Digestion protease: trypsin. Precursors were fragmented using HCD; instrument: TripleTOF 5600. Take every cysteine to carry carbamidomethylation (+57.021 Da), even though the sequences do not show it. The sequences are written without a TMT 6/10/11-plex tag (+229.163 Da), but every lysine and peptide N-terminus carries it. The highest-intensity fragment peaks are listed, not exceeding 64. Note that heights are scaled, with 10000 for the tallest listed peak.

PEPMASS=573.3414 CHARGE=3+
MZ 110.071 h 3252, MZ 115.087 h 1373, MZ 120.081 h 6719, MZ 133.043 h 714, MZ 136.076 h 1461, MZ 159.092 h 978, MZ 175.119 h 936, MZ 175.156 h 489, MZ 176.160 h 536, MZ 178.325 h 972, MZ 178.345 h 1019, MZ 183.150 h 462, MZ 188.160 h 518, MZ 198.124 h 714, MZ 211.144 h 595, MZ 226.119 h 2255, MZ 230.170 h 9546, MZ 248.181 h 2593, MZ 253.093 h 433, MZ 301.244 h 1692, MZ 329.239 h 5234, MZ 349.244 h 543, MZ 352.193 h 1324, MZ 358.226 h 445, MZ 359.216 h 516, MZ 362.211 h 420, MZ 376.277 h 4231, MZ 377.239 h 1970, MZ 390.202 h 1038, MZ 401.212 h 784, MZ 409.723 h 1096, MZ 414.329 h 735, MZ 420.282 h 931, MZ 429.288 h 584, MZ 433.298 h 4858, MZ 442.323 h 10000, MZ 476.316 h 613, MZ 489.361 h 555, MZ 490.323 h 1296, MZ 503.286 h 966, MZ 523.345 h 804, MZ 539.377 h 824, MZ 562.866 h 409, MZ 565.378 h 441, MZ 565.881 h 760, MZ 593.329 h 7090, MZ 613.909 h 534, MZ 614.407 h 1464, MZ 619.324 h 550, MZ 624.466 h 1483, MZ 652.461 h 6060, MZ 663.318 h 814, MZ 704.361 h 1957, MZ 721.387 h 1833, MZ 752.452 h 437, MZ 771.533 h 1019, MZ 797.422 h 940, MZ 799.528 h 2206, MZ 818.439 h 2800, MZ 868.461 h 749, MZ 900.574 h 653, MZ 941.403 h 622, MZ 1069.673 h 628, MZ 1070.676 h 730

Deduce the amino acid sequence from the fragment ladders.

The precursor, m/z 573.3414 with charge state 3+, has neutral mass 1717.002 Da.

We read the y series from the C-terminus, starting from water plus a proton (19.018):
y1 376.277: +357.259 = K(+229.16)
y2 433.298: +57.021 = G
y3 593.329: +160.031 = C(+57.02)
y4 721.387: +128.058 = Q
y5 818.439: +97.052 = P
From the last y ion up to MH+: 899.57 = residues not identified by this step

In the b series, reading runs from the N-terminus and begins at a proton (1.007):
b1 329.239: +328.232 = V with the terminal +229.16
b2 442.323: +113.084 = L/I
b3 539.377: +97.054 = P
b4 652.461: +113.084 = L/I
b5 799.528: +147.067 = F
b6 900.574: +101.046 = T

The match is VIPLFTPQCGK (calculated mass 1717.000 Da). The steps do not tell L from I, so the letters chosen there are not shown by the ladders.

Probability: 99%
Ions assigned: 376.277 = y1, 433.298 = y2, 593.329 = y3, 721.387 = y4, 818.439 = y5, 409.723 = y5^2, 329.239 = b1, 442.323 = b2, 539.377 = b3, 652.461 = b4, 799.528 = b5, 900.574 = b6, 704.361 = y4-NH3, 401.212 = y5-NH3^2, 301.244 = a1, 414.329 = a2, 624.466 = a4, 771.533 = a5, 183.150 = IP-CO internal, 198.124 = PQ-CO internal, 211.144 = IP internal, 226.119 = PQ internal, 120.081 = immonium F, 133.043 = immonium C(cam), 230.170 = cleaved tag